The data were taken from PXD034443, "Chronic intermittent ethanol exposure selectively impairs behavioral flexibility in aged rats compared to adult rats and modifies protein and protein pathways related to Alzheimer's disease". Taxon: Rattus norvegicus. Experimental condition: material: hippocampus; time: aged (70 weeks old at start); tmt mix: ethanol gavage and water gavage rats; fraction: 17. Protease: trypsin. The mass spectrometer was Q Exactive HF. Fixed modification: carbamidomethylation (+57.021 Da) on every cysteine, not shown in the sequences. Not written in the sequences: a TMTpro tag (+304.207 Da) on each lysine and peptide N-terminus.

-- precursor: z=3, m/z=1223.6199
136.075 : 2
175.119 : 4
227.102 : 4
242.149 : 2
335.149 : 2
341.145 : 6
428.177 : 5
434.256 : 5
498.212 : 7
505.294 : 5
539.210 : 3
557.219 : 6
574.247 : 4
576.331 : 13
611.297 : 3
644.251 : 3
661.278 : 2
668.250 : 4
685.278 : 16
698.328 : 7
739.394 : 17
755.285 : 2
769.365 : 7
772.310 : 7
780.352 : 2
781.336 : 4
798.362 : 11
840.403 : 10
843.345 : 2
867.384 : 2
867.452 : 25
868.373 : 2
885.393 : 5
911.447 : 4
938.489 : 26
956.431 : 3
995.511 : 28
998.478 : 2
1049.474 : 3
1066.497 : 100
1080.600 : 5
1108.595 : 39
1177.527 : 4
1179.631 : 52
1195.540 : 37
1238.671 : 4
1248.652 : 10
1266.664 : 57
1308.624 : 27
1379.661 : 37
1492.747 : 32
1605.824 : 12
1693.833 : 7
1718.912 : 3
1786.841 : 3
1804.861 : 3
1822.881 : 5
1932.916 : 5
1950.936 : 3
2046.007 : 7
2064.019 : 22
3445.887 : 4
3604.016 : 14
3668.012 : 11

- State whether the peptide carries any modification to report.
  Nope.

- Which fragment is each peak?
  y1 175.119, y2 335.149, y3 498.212, y4 611.297, y5 698.328, y6 769.365, y7 840.403, y9 1066.497, y10 1195.540, y11 1308.624, y12 1379.661, y14 1605.824, y15 1718.912, b1 434.256, b2 505.294, b3 576.331, b4 739.394, b5 867.452, b6 938.489, b7 995.511, b8 1108.595, b9 1179.631, b10 1266.664, b12 1492.747, b14 1693.833, b15 1822.881, b16 1950.936, b17 2064.019, y9-NH3 1049.474, y10-H2O 1177.527, b10-H2O 1248.652, b15-H2O 1804.861, b16-H2O 1932.916, b17-H2O 2046.007, a8 1080.600, a10 1238.671, int PE 227.102, int QL 242.149, int PEN 341.145, int SPEN 428.177, int PENSE 557.219, int PENSEQ 685.278, immonium Y 136.075

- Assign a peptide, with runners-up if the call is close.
  EAAYQAGLASPENSEQLIIALEPEAASIYCR
Assignment confidence: 99%